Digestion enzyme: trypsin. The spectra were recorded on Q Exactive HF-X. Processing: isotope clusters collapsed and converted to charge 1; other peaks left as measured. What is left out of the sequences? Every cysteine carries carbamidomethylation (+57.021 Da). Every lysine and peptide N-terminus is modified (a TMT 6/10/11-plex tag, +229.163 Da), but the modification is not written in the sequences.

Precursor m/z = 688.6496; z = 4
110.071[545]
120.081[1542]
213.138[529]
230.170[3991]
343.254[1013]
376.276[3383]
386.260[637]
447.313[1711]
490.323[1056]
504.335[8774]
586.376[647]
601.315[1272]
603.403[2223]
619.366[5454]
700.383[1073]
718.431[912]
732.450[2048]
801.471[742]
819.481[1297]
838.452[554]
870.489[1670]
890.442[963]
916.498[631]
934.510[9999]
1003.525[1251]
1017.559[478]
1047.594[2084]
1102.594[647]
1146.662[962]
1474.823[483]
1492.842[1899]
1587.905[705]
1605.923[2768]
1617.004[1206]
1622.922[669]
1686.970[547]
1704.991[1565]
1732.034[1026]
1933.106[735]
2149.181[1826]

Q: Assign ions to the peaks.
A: 376.276 -> y1 +K, 447.313 -> y2 +A, 504.335 -> y3 +G, 603.403 -> y4 +V, 718.431 -> y5 +D, 1492.842 -> y10, 1605.923 -> y11 +I, 1704.991 -> y12 +V, 343.254 -> b1 +L, 490.323 -> b2 +F, 619.366 -> b3 +E, 732.450 -> b4 +I, 819.481 -> b5 +S, 934.510 -> b6 +D, 1047.594 -> b7 +I, 1146.662 -> b8 +V, 1617.004 -> b10 +IK, 1732.034 -> b11 +D, 1933.106 -> b13 +SN, 2149.181 -> b15 +TD, 586.376 -> y4-NH3, 1003.525 -> y8-NH3, 1474.823 -> y10-H2O, 1587.905 -> y11-H2O, 1686.970 -> y12-H2O, 801.471 -> b5-H2O, 916.498 -> b6-H2O, 120.081 -> imm. F, 230.170 -> whole tag

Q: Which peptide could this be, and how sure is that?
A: {"LFEISDIVIKDSNTDVGAK": "99%"}

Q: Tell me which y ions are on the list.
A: y1, y2, y3, y4, y5, y10, y11 and y12.

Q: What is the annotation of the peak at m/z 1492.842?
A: The peak at m/z 1492.842 is assigned to y10, which represents the last 10 residues (KDSNTDVGAK), charge 1+.